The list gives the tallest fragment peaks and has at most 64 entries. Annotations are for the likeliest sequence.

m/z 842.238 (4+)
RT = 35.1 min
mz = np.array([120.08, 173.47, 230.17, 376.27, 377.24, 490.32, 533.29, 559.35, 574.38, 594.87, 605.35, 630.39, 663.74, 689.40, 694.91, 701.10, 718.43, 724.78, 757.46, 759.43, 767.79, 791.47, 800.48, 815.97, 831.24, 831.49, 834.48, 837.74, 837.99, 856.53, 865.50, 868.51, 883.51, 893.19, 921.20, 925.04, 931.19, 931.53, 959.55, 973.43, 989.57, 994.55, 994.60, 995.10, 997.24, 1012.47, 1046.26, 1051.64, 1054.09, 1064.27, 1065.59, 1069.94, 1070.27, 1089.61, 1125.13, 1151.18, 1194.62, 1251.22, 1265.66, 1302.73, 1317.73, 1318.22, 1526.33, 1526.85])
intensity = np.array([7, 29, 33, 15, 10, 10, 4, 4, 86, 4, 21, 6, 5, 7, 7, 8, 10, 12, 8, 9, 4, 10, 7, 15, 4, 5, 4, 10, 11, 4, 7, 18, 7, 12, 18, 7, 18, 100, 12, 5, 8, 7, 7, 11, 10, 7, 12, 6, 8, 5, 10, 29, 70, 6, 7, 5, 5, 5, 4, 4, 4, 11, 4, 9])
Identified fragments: immonium F = 120.08; intact tag = 230.17; y1 = 376.27; b1 = 377.24; b2 = 490.32; y6++ = 559.35; y3 = 574.38; y7++ = 594.87; b3 = 605.35; y8++ = 630.39; y4 = 689.40; y9++ = 694.91; y13+++ = 701.10; b4 = 718.43; y14+++ = 724.78; y10++ = 759.43; y15+++ = 767.79; y16+++ = 791.47; y11++ = 815.97; y17+++ = 834.48; prec-H2O++++ = 837.74; prec-NH3++++ = 837.99; b5 = 865.50; b11++ = 868.51; y18+++ = 883.51; b18+++ = 893.19; y19+++ = 921.20; b12++ = 925.04; b19+++ = 931.53; y20+++ = 959.55; b13++ = 989.57; b6 = 994.55; y12++ = 994.60; y12++ iso1 = 995.10; y21+++ = 997.24; b14++ = 1054.09; b7 = 1065.59; b15++ = 1089.61; b16++ = 1125.13; y15++ = 1151.18; b8 = 1194.62; y17++ = 1251.22; b9 = 1265.66
Best hit: (tmt)-FIDIFEAEAIK(tmt)IEEAAAK(tmt)DPTK(tmt)
Probability: 99%
Mods: a TMT 6/10/11-plex tag on the N-terminus, a TMT 6/10/11-plex tag on K11, a TMT 6/10/11-plex tag on K18 and a TMT 6/10/11-plex tag on K22
Elemental formula: C144[13C]16H257N29[15N]4O44
Cleavages seen: 19 of 21
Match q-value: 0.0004
Protein match: GMP synthase [glutamine-hydrolyzing] (CTHT_0036600, G0S7K1)

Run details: Sample: Thermochaetoides thermophila. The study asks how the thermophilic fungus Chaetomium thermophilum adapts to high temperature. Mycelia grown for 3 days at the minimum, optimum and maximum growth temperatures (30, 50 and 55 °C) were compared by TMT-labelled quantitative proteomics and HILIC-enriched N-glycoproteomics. Recorded for this sample: strain: CGMCC 3.17990; material: mycelium; medium: CCM medium; time: 3 days growth; temperature: 30, 50 and 55 °C mixed in one TMT set; fraction: 2. Digestion enzyme: trypsin. Acquisition details: instrument Q Exactive Plus, fragmentation HCD.